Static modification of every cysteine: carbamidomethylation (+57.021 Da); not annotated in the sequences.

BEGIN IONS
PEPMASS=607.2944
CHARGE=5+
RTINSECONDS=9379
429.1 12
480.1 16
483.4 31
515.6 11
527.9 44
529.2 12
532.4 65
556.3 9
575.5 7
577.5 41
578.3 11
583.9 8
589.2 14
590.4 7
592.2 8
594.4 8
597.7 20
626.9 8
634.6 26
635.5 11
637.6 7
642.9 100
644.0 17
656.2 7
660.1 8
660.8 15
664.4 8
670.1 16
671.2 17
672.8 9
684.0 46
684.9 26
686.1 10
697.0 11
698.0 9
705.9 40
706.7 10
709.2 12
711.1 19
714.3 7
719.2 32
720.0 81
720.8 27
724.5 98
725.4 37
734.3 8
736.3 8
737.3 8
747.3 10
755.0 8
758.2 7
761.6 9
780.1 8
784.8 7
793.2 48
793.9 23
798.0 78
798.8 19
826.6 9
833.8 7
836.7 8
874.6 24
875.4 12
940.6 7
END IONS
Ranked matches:
  VLN[Deamidated]GEYDHIPEVAFYMVGHIEEVDQK - 55%
  VLNGEYDHIPEVAFYMVGHIEEVDQK as its M+1 isotope - 15%
  none of these - 30%
Deamidation and a 13C precursor both add about 1 Da.
Annotation for the first candidate:
mz,ion
527.9,y9^2
532.4,y13^3
577.5,y10^2
642.9,y11^2
720.0,b13^2
724.5,y12^2
747.3,y6
793.2,b14^2
798.0,y13^2
940.6,b16^2

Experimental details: The sample material stems from Magallana gigas. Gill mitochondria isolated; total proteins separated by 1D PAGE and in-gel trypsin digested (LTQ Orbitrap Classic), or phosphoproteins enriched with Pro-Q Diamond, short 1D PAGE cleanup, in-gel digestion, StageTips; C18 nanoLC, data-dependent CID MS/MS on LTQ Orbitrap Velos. Recorded for this sample: material: gill mitochondria; extract: phosphoprotein-enriched mitochondrial proteins. For digestion, trypsin was used. Fragmentation method: CID. The fragment scans are low resolution (about ±0.5 m/z).